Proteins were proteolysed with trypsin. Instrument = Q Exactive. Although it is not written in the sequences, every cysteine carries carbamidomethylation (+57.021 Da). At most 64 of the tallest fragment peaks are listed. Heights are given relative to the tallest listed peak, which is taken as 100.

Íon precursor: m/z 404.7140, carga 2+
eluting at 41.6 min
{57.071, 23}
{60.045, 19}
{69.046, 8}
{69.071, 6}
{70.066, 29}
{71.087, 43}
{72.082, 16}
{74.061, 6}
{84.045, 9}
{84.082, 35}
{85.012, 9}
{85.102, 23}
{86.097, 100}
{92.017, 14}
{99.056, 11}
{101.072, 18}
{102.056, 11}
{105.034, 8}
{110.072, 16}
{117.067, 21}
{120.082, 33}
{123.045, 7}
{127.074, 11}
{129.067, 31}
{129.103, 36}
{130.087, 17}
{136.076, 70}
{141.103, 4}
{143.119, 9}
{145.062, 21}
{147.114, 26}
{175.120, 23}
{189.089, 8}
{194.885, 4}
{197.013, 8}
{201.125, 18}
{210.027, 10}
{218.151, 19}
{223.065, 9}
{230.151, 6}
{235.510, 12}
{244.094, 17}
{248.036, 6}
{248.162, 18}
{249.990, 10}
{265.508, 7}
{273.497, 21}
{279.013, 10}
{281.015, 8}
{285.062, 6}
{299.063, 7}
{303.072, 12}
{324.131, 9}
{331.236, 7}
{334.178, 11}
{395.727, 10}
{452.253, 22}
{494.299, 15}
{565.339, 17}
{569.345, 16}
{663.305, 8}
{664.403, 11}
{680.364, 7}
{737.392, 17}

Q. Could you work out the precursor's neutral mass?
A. Result 807.413 Da; calc: (m/z − 1.00728) × 2.

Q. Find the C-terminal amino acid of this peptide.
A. Residue: lysine (K).

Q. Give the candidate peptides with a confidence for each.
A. AGDIGFTK (0.99)

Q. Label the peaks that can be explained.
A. 86.097 (imm. L/I), 129.103 (y1-H2O), 84.082 (imm. K-NH3), 120.082 (imm. F), 129.067 (b2), 147.114 (y1), 452.253 (y4), 101.072 (a2), 248.162 (y2), 244.094 (b3), 130.087 (y1-NH3), 565.339 (y5), 737.392 (y7), 680.364 (y6), 230.151 (y2-H2O), 74.061 (imm. T)